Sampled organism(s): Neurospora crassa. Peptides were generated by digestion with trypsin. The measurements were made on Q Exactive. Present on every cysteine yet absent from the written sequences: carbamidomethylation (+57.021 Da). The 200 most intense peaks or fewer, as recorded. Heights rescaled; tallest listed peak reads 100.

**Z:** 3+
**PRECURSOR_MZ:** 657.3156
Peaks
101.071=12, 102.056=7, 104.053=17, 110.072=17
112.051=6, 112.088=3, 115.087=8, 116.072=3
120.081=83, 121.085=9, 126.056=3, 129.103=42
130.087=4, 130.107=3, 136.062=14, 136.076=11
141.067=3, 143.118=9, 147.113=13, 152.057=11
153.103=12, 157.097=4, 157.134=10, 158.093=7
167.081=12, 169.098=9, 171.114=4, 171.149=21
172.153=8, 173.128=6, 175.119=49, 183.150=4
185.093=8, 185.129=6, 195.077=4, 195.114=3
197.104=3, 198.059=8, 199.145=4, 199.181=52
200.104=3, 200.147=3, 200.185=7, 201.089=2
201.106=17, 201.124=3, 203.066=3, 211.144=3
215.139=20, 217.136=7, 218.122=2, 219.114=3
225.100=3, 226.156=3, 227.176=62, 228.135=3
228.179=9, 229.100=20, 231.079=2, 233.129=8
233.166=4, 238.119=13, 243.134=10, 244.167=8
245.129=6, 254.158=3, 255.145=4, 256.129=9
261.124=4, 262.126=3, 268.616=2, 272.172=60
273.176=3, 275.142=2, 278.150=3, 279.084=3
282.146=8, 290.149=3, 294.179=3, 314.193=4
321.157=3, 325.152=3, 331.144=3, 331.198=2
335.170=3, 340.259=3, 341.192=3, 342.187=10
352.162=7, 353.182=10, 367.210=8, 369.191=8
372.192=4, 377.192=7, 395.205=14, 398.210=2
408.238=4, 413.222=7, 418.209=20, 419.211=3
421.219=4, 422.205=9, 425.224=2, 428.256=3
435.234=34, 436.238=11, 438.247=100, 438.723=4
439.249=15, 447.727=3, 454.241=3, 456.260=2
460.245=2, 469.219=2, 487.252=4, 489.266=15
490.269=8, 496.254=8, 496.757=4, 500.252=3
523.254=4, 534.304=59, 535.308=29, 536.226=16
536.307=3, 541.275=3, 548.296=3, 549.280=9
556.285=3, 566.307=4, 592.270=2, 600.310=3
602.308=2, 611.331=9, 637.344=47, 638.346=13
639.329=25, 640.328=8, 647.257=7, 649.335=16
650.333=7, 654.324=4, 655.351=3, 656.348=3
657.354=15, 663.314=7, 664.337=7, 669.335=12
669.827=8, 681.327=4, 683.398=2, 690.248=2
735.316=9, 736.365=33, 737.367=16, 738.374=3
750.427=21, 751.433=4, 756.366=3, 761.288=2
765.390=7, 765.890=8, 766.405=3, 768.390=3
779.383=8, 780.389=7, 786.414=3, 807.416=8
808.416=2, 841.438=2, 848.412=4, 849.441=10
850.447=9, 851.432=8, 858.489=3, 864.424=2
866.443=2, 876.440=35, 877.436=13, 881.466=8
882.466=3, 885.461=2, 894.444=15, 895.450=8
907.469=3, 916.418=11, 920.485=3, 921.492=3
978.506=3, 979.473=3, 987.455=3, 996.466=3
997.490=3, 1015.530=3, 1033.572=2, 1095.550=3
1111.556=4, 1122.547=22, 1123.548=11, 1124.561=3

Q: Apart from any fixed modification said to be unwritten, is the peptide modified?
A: Yes, list phosphorylation on S16.

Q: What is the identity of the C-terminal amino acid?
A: Residue: arginine (R).

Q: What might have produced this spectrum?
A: AVSHPFPASPMIAQPS(ph)PR - 99%

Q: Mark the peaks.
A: 101.071 [Q immonium] | 104.053 [M immonium] | 110.072 [H immonium] | 112.088 [R-NH3 immonium] | 120.081 [F immonium] | 121.085 [F immonium M+1] | 143.118 [a2] | 153.103 [b2-H2O] | 157.097 [SP-CO internal] | 157.134 [IA-CO internal] | 158.093 [y1-NH3] | 167.081 [SP-H2O internal] | 169.098 [PA internal] | 171.114 [b2] | 175.119 [y1] | 185.093 [SP internal] | 185.129 [IA internal] | 197.104 [SH-CO internal] | 200.104 [AQ internal] | 201.106 [PM-CO internal] | 217.136 [PF-CO internal] | 225.100 [SH internal] | 229.100 [PM internal] | 238.119 [PAS-H2O internal] | 245.129 [PF internal] | 255.145 [y2-NH3] | 256.129 [PAS internal] | 268.616 [y4++] | 272.172 [y2] | 273.176 [y2 M+1] | 341.192 [y3-H3PO4] | 342.187 [PMI internal] | 353.182 [PASP internal] | 367.210 [a4] | 377.192 [b4-H2O] | 395.205 [b4] | 413.222 [PFPA internal] | 421.219 [VSHP internal] | 438.247 [y4-H3PO4] | 438.723 [b9-H2O++] | 439.249 [y4-H3PO4 M+1] | 447.727 [b9++] | 469.219 [SHPF internal] | 487.252 [b10-H2O++] | 496.254 [b10++] | 496.757 [b10++ M+1] | 500.252 [PFPAS internal] | 536.226 [y4] | 566.307 [y5-H3PO4] | 611.331 [a6] | 637.344 [y6-H3PO4] | 638.346 [y6-H3PO4 M+1] | 639.329 [b6] | 640.328 [b6 M+1] | 647.257 [y5-NH3] | 735.316 [y6] | 736.365 [b7] | 737.367 [b7 M+1] | 738.374 [b7 M+2] | 750.427 [y7-H3PO4] | 751.433 [y7-H3PO4 M+1] | 766.405 [b15++] | 779.383 [y14-H2O++] | 807.416 [b8] | 808.416 [b8 M+1] | 848.412 [y7] | 849.441 [b17-H3PO4++] | 851.432 [y16-H3PO4++] | 876.440 [b9-H2O] | 877.436 [b9-H2O M+1] | 881.466 [y8-H3PO4] | 882.466 [y8-H3PO4 M+1] | 894.444 [b9] | 895.450 [b9 M+1] | 978.506 [y9-H3PO4] | 1122.547 [b11] | 1123.548 [b11 M+1] | 1124.561 [b11 M+2]

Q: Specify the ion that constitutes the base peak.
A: The annotation at m/z 438.247 is y4-H3PO4, which stands for the last 4 residues (PSPR), charge 1+ after loss of phosphoric acid.

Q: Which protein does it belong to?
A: RTA1-domain-containing protein (NCU03863, Q7RW71), residues 364 to 381.

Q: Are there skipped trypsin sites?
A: No site was missed.